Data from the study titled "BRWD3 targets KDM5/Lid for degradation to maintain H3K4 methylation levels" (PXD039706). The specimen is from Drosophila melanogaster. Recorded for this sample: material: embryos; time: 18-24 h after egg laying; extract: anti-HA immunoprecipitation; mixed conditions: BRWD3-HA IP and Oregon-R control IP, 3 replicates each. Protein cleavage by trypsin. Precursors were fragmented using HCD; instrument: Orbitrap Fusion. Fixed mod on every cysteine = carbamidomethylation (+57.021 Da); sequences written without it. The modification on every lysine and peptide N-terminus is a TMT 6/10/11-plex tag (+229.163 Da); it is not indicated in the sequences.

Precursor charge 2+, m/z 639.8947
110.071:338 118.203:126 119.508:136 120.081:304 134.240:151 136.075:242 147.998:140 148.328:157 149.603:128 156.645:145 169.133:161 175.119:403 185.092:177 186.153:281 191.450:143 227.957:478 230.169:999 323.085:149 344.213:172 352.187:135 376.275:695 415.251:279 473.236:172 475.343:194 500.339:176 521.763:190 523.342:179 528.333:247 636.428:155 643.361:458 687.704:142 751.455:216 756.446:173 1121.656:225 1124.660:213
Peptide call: NAIDLFK - confident, 99%
Elemental formula: C54[13C]8H101N11[15N]2O15 | Precursor mass error: -0.1 ppm | Cleavages seen: 6 of 6 | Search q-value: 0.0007 | Order not shown by the fragments: none
Matched peaks:
immonium F: 120.081
cleaved tag: 230.169
b1: 344.213
y1: 376.275
b2: 415.251
a3: 500.339
y2: 523.342
b3: 528.333
y3: 636.428
b4: 643.361
y4: 751.455
b5: 756.446